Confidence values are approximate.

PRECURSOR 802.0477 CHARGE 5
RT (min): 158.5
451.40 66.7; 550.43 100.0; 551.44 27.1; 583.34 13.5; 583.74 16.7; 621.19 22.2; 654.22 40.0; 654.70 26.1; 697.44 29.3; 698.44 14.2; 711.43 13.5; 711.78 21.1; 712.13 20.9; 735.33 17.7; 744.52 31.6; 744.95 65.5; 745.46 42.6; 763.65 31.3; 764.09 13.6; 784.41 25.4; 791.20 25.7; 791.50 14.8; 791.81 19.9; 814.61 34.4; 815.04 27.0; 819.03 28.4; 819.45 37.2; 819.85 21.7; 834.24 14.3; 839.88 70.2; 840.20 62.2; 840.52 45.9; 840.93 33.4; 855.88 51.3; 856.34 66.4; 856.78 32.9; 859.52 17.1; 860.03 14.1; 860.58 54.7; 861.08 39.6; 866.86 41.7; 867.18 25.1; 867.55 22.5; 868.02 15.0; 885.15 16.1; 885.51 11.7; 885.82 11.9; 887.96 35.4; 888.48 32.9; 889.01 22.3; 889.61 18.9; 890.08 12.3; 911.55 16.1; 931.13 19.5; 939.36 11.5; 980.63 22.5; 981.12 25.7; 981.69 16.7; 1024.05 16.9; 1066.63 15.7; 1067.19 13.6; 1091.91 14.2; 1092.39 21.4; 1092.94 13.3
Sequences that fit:
1. (+304.21)-NIILEEGK(+304.21)EILVGDVGQTVDDPYTTFVK(+304.21) picked at isotope +1, probability 60%
2. (+304.21)-N(+0.98)IILEEGK(+304.21)EILVGDVGQTVDDPYTTFVK(+304.21), probability 15%
3. (+304.21)-NIILEEGK(+304.21)EILVGDVGQ(+0.98)TVDDPYTTFVK(+304.21), probability 10%
Neutral mass: 4005.202 Da (M+1 peak)
What each peak is (top candidate):
- y1+, 451.40
- y2+, 550.43
- y2+ M+1, 551.44
- y3+, 697.44
- y3+ M+1, 698.44
- y12++ or a5+, 859.52
- b11++, 931.13
- b12++, 980.63
- b14++, 1066.63

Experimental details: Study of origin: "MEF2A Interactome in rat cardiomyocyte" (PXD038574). Species: Rattus norvegicus. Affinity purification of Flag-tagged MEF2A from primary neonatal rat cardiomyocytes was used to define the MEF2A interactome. Experimental condition: strain: Sprague Dawley; material: primary neonatal cardiomyocytes; treatment: anti-Flag immunoprecipitation; medium: DMEM/F12 with 10% fetal bovine serum; mixed conditions: 3 Flag-MEF2A transfected and 3 non-transfected control IPs. Protease: trypsin. Instrument and fragmentation method: Orbitrap Fusion, CID. Fragment m/z values are accurate only to about 0.5.